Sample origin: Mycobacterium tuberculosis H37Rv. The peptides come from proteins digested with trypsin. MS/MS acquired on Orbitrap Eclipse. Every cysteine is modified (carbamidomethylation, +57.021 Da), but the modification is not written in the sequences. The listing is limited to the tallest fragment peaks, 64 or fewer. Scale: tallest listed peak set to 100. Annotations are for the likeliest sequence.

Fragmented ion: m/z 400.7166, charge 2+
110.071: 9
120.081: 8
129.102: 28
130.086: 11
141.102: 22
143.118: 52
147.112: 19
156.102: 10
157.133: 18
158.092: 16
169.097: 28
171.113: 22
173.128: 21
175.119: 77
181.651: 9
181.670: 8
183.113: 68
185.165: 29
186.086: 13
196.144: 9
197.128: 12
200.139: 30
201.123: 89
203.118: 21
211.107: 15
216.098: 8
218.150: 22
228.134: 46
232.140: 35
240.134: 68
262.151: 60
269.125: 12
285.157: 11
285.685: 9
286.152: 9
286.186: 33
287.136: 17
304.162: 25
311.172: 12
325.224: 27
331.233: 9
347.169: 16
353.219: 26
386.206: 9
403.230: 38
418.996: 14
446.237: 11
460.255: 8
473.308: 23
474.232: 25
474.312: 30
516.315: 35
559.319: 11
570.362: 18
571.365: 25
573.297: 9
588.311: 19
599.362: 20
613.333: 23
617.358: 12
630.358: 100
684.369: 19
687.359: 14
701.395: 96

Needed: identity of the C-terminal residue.
Residue: arginine (R).

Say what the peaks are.
158.092 (y1-NH3) | 175.119 (y1) | 200.139 (a2) | 211.107 (b2-NH3) | 228.134 (b2) | 262.151 (y2) | 474.232 (y4) | 573.297 (y5)

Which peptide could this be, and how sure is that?
LNVPDSR, probability 0.98
Likely interfering peptide: VANLVER (2+), giving 171.113 (b2) | 285.157 (b3) | 304.162 (y2) | 403.230 (y3) | 516.315 (y4) | 630.358 (y5) | 701.395 (y6)